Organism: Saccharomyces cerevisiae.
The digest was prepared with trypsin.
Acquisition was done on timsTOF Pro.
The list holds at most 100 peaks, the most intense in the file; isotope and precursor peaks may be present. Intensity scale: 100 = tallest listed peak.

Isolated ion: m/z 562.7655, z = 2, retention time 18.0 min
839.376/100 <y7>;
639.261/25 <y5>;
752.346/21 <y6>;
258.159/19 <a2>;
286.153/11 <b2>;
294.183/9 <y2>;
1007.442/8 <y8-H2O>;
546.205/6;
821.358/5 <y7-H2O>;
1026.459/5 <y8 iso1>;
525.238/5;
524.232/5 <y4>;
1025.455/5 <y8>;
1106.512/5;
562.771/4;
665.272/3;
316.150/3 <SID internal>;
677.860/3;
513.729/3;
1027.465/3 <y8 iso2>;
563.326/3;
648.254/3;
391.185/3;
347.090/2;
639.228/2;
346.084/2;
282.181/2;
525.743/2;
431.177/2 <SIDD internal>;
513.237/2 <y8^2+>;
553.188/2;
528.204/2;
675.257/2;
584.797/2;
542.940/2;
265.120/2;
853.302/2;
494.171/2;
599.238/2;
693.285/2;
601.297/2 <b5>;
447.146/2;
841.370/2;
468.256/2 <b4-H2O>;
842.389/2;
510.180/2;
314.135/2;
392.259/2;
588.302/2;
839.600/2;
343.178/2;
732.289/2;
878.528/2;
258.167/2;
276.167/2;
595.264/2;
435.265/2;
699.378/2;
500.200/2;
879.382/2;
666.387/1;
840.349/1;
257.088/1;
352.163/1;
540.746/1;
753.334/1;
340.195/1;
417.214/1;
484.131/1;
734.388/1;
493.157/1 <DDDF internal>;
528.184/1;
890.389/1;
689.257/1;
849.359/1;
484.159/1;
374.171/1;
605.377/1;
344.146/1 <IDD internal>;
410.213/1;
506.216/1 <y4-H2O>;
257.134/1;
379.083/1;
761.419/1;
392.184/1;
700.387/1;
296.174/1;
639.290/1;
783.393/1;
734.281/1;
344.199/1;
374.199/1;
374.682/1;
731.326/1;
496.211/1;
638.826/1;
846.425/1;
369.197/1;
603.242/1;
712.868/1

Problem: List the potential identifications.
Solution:
* VWSIDDDFK: very strong